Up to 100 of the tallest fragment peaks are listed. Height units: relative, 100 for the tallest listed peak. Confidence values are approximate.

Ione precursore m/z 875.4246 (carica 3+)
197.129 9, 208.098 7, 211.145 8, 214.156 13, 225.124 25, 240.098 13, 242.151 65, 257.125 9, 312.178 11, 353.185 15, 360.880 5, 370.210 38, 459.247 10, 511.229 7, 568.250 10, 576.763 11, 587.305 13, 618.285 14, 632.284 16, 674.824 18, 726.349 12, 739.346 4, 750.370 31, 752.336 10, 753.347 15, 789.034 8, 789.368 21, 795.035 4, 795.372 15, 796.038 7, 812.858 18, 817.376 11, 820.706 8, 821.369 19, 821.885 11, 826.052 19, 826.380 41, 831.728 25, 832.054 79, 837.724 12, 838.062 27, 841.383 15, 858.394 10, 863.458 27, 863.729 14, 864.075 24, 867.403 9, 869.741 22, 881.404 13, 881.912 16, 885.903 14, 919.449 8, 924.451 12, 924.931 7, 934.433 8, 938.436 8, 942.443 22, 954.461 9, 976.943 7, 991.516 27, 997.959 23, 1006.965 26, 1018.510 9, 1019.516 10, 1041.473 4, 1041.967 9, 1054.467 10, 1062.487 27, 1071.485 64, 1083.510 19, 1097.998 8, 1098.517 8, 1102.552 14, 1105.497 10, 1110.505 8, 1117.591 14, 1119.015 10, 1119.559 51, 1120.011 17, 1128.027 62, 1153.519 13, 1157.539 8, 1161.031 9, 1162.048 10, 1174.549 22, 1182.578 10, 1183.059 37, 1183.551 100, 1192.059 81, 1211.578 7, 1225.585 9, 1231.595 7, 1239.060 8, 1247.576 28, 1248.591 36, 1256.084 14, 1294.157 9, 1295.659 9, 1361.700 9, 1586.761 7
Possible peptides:
1. IQQIEELENQLEQQLYQFHR, carrying a calcium ion in place of two protons (+37.947 Da) at an undetermined site: 0.90
Protein's organism: Dictyostelium discoideum
Identified fragments: a2 (214.156); b2-NH3 (225.124); b2 (242.151); int QQ (257.125); y2 (312.178); b3-NH3 (353.185); b3 (370.210); y3 (459.247); y4 (587.305); y5 (750.370); y18^3 (795.035); y19^3 (837.724); y19^3 13C (838.062); y6 (863.458); precursor-NH3^3 (869.741); y13^2 (885.903); y14^2 (942.443); y7 (991.516); y15-H2O^2 (997.959); y15^2 (1006.965); y16-H2O^2 (1062.487); y16^2 (1071.485); y8-NH3 (1102.552); y17-H2O^2 (1119.015); y8 (1119.559); y17^2 (1128.027); y18-H2O^2 (1183.059); y18-NH3^2 (1183.551); y18^2 (1192.059); b19^2 (1225.585); y9-NH3 (1231.595); y19-NH3^2 (1247.576); y19^2 (1256.084); y10 (1361.700); y12-NH3 (1586.761)

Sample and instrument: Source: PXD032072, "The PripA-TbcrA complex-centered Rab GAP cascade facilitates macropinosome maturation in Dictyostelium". The sample was obtained from Dictyostelium discoideum. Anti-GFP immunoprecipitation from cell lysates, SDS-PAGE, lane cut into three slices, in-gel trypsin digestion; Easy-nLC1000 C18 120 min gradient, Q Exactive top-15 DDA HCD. Peptides were generated by digestion with trypsin. Acquisition: HCD on Q Exactive.